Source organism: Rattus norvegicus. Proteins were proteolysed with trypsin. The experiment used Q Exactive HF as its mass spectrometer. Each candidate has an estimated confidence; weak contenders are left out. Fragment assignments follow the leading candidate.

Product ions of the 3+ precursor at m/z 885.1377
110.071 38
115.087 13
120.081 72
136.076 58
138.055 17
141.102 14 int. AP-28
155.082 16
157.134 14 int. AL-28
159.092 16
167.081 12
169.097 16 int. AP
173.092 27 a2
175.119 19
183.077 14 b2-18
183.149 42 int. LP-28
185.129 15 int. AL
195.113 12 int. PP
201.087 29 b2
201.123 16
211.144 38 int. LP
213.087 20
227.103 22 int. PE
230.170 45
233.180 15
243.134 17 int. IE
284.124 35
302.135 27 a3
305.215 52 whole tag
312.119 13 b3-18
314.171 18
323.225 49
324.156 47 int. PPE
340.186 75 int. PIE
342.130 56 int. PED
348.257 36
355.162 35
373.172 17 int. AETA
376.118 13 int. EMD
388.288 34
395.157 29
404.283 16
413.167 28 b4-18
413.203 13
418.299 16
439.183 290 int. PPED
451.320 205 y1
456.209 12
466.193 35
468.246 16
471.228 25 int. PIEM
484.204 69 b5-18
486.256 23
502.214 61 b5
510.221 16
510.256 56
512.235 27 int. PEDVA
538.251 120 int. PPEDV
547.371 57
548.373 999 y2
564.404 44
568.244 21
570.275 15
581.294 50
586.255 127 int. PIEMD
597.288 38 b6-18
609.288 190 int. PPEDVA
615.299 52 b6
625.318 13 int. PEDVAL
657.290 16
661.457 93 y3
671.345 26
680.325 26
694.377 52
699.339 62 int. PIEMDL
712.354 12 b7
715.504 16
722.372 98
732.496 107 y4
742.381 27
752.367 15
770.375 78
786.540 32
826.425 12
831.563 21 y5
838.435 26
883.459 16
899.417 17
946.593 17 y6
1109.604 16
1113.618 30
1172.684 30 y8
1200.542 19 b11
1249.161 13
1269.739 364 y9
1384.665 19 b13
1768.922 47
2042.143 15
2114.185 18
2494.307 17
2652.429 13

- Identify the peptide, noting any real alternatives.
  EAETALPIEMDLAPPEDVALPK[TMTpro], 0.99

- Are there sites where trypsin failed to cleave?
  No, none.

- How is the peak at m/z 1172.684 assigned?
  The ion at m/z 1172.684 is y8, corresponding to the last 8 residues (PEDVALPK), charge 1+.

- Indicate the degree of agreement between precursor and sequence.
  By calculation the m/z is 885.1370, which means an error of +0.8 ppm.